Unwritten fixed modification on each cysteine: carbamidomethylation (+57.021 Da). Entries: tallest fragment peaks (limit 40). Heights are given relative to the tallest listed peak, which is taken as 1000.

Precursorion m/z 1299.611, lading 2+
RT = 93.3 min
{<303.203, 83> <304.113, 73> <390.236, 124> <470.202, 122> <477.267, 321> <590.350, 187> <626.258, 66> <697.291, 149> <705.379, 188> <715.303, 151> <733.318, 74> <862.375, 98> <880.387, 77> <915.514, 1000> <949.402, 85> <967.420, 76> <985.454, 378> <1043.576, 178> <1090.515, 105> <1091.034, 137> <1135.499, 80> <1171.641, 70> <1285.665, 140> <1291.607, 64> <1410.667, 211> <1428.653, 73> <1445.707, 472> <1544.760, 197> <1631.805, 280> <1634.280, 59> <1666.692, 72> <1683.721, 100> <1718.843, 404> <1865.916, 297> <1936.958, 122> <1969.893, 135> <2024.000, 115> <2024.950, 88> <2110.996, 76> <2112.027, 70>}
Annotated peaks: {"303.20": "y3 +GVK", "390.24": "y4 +S", "477.27": "y5 +S", "590.35": "y6 +L", "705.38": "y7 +D", "915.51": "y9 +PL", "1043.58": "y10 +Q", "1171.64": "y11 +Q", "1285.67": "y12 +N", "1445.71": "y13 +C", "1544.76": "y14 +V", "1631.81": "y15 +S", "1718.84": "y16 +S", "1865.92": "y17 +F", "1936.96": "y18 +A", "2024.00": "y19 +S", "2111.00": "y20 +S", "733.32": "b7", "880.39": "b8 +F", "967.42": "b9 +S", "1683.72": "b15", "470.20": "b4-H2O", "715.30": "b7-H2O", "862.38": "b8-H2O", "949.40": "b9-H2O", "1135.50": "b11-H2O", "1666.69": "b15-NH3"}
Best candidate: EWTASSAFSSVCNQQPLDLSSGVK
How sure: confident, 99%
Modified residues: only the fixed ones; Molecular formula: C111H172N30O40S; Theoretical neutral mass: 2597.2068 Da; Intensity explained: 76%; Bonds covered: 17 of 23; Source protein: PR domain zinc finger protein 2 (PRDM2, Q13029); Organism: Homo sapiens; Observed mass: 2597.207 Da

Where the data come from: The sample analysed here came from Homo sapiens. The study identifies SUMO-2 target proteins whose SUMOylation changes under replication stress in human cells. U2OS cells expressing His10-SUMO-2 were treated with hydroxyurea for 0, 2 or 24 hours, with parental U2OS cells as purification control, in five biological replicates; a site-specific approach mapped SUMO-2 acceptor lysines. Conditions of this sample: strain: U2OS; treatment: untreated; time: 0 h; extract: His10-SUMO-2 conjugate purification (denaturing). Cleavage enzyme: trypsin. For these spectra the fragmentation method was HCD.